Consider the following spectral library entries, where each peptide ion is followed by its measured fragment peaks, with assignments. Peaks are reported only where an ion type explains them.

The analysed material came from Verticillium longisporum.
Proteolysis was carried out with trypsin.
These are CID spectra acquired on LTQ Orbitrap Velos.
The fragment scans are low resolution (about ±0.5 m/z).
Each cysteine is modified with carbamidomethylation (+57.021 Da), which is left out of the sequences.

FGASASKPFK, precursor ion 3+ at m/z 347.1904
120.10 = 19 [immonium F]
129.14 = 3 [y1-H2O]
205.15 = 4 [b2]
382.81 = 5 [y7^2+]
391.31 = 4 [y3]
409.29 = 2 [y8-H2O^2+]
418.48 = 30 [y8^2+]
446.99 = 100 [y9^2+]
P(correct): 99%

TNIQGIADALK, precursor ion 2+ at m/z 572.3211
312.14 = 3 [b3-NH3]
329.19 = 21 [b3]
440.35 = 10 [b4-NH3]
446.33 = 15 [y4]
457.26 = 17 [b4]
464.95 = 17 [y9^2+]
497.27 = 8 [b5-NH3]
499.22 = 2 [y5-H2O]
514.42 = 4 [b5]
517.45 = 36 [y5]
563.55 = 71 [prec-H2O^2+]
627.34 = 17 [b6]
630.42 = 7 [y6]
631.48 = 1 [y6 M+1]
681.42 = 7 [b7-NH3]
687.40 = 100 [y7]
698.27 = 14 [b7]
797.40 = 7 [y8-H2O]
798.53 = 16 [y8-NH3]
799.44 = 1 [y8-NH3 M+1]
813.37 = 7 [b8]
815.46 = 73 [y8]
816.47 = 2 [y8 M+1]
884.49 = 4 [b9]
928.60 = 58 [y9]
929.59 = 13 [y9 M+1]
979.48 = 4 [b10-H2O]
980.45 = 8 [b10-NH3]
997.43 = 23 [b10]
P(correct): 99%

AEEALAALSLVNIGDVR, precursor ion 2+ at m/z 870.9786
274.31 = 27 [y2]
389.24 = 42 [y3]
446.32 = 45 [y4]
673.38 = 55 [y6]
838.47 = 22 [b9-H2O]
951.39 = 50 [b10-H2O]
972.61 = 22 [y9]
1068.53 = 26 [b11]
1295.47 = 100 [b13]
1296.41 = 18 [b13 M+1]
1352.55 = 87 [b14]
1353.39 = 11 [b14 M+1]
1467.76 = 8 [b15]
P(correct): 99%

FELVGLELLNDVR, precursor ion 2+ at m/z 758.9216
277.09 = 8 [b2]
503.27 = 100 [y4]
616.36 = 70 [y5]
901.35 = 71 [b8]
1014.56 = 33 [b9]
1028.57 = 79 [y9]
1127.70 = 24 [y10]
1342.76 = 48 [b12]
P(correct): 99%

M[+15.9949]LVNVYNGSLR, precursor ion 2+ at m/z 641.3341
261.14 = 14 [b2]
288.21 = 2 [y2]
360.15 = 37 [b3]
375.28 = 5 [y3]
432.51 = 10 [y4]
433.51 = 2 [y4 M+1]
474.45 = 9 [b4]
546.45 = 13 [y5]
573.24 = 29 [b5]
574.33 = 2 [b5 M+1]
632.64 = 23 [prec-H2O^2+]
709.52 = 82 [y6]
710.51 = 7 [y6 M+1]
736.41 = 5 [b6]
808.49 = 14 [y7]
922.55 = 100 [y8]
923.74 = 11 [y8 M+1]
977.45 = 2 [b9-NH3]
1021.59 = 28 [y9]
1022.49 = 2 [y9 M+1]
P(correct): 99%

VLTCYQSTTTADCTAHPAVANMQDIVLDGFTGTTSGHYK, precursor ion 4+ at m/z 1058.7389
850.40 = 17 [y8]
951.57 = 13 [y9]
952.53 = 7 [y9 M+1]
1002.95 = 35 [y28^3+]
1036.49 = 5 [b9-H2O]
1039.78 = 10 [b19^2+]
1094.10 = 48 [y31^3+]
1098.43 = 5 [y10]
1155.51 = 20 [y11 or b10]
1156.67 = 90 [y33^3+]
1199.27 = 22 [y34^3+]
1211.94 = 23 [y23^2+]
1253.97 = 100 [y35^3+]
1270.61 = 13 [y12]
1271.68 = 8 [y12 M+1]
1310.56 = 11 [b24-NH3^2+ or b24-H2O^2+]
1340.77 = 35 [y37^3+]
1383.70 = 8 [y13]
P(correct): 99%